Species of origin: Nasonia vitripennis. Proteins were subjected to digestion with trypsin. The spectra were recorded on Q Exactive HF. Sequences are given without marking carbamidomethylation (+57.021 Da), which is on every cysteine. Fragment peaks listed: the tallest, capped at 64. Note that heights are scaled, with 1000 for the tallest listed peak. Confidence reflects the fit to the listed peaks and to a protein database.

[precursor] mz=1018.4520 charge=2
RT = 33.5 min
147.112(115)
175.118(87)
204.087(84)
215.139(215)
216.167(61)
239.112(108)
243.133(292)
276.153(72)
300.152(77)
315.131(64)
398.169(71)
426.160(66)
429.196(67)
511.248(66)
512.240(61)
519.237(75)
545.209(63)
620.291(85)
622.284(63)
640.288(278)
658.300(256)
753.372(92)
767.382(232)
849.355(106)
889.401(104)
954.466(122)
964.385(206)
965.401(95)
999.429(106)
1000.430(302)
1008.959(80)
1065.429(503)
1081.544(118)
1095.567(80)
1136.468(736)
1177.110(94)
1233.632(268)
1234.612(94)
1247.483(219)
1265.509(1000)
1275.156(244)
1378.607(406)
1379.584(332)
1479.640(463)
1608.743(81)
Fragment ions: {"y1 +K": 147.11, "y2 +E": 276.15, "y4 +NE": 519.24, "y5 +T": 620.29, "y7 +ND": 849.36, "y8 +D": 964.39, "y9 +T": 1065.43, "y10 +A": 1136.47, "y11 +E": 1265.51, "y12 +I": 1378.61, "y13 +T": 1479.64, "b2 +IE": 243.13, "b3 +G": 300.15, "b4 +E": 429.20, "b6 +QT": 658.30, "y11-H2O": 1247.48, "b6-H2O": 640.29, "b7-H2O": 753.37, "a2": 215.14, "GEQ internal": 315.13}
Best candidate: IEGEQTIEATDNDTNEEK
How sure: confident
Modifications: none; Theoretical neutral mass: 2034.8866 Da; Mass error: +1.4 ppm; Measured neutral mass: 2034.889 Da